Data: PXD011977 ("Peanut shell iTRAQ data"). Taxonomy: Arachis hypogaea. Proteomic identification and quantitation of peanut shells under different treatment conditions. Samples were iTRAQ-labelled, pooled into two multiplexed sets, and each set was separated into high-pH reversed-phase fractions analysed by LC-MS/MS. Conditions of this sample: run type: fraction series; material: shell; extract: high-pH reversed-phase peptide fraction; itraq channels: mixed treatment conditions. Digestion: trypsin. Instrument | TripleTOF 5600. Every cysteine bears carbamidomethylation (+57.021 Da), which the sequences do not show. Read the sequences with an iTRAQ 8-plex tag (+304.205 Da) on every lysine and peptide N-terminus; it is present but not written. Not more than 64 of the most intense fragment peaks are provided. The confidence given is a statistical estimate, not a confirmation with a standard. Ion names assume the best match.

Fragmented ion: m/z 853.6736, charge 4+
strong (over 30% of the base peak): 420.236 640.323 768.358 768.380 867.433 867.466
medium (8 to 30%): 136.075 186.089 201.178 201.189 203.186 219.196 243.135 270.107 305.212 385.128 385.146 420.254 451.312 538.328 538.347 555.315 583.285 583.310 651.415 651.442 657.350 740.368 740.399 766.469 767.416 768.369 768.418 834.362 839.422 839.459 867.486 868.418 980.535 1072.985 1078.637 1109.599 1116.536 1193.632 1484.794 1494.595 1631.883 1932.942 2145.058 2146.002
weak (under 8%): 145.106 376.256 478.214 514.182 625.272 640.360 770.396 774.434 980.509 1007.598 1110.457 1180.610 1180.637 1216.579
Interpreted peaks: {"y1": 451.31, "y2": 538.35, "y3": 651.44, "y4": 766.47, "y6": 1007.60, "y7": 1078.64, "y11": 1484.79, "y12": 1631.88, "y15": 1932.94, "y17": 2145.06, "y18^2": 1116.54, "y19^3": 768.37, "y20^2": 1216.58, "b1": 420.24, "b2": 583.31, "b3": 640.32, "b4": 768.38, "b5": 867.47, "b6": 980.54, "b7": 1109.60, "b8": 1180.61, "y9-NH3^2": 657.35, "a2": 555.32, "a5": 839.46, "int IE": 243.14, "int PDG": 270.11, "Y immonium": 136.08, "intact tag": 305.21}
Assignment: DYGQVIEASPDGDEFGPHDAQLDLSK
Posterior probability: 99%
Close rivals: nothing close
Chemical formula: C135[13C]14H227N37[15N]2O52
Theoretical neutral mass: 3410.6728 Da
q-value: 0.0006
Source protein: Ureidoglycolate hydrolase (Ahy_B09g099120, A0A444XTU3)
Location: 21-46
Organism: Arachis hypogaea
Precursor neutral mass: 3410.665 Da
Residues whose order the peaks leave open: P10-D11, G12-E14, G16-D19, Q21-L22